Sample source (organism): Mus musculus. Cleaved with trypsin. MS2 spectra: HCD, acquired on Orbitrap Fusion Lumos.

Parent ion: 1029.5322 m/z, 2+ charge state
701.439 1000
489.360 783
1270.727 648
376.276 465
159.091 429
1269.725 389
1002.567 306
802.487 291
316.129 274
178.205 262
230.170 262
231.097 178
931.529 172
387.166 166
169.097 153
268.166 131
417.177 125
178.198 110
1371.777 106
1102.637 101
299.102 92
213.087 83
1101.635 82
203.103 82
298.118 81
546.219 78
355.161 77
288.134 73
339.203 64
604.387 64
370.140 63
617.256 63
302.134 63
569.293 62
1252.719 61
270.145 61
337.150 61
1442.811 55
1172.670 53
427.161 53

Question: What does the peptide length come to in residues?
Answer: A total of 17 residues.

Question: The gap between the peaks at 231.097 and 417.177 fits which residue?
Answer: The gap equals 186.080 and corresponds to tryptophan (W), which has a residue mass of 186.079.

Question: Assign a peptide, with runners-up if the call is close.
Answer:
* TEWEAATPAVAETPDIK(tmt)	firm

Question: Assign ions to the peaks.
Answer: 159.091 = W immonium, 169.097 = int. PA, 203.103 = a2, 213.087 = b2-H2O, 230.170 = cleaved tag, 231.097 = b2, 268.166 = int. PAV, 270.145 = int. ATP, 288.134 = int. EW-CO, 298.118 = int. EW-H2O, 302.134 = int. AET, 316.129 = int. EW, 339.203 = int. PAVA, 376.276 = y1, 387.166 = int. WEA, 417.177 = b3, 489.360 = y2, 546.219 = b4, 569.293 = int. PAVAET, 604.387 = y3, 617.256 = b5, 701.439 = y4, 802.487 = y5, 931.529 = y6, 1002.567 = y7, 1101.635 = y8, 1102.637 = y8+i, 1172.670 = y9, 1269.725 = y10

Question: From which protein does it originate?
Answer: Small ribosomal subunit protein uS7 (Rps5, P97461), residues 2 to 18.

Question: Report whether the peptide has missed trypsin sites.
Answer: No missed cleavages.

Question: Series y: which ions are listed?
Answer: y1, y2, y3, y4, y5, y6, y7, y8, y9 and y10.

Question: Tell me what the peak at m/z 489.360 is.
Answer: That's y2 at m/z 489.360, in other words the last 2 residues (IK), charge 1+.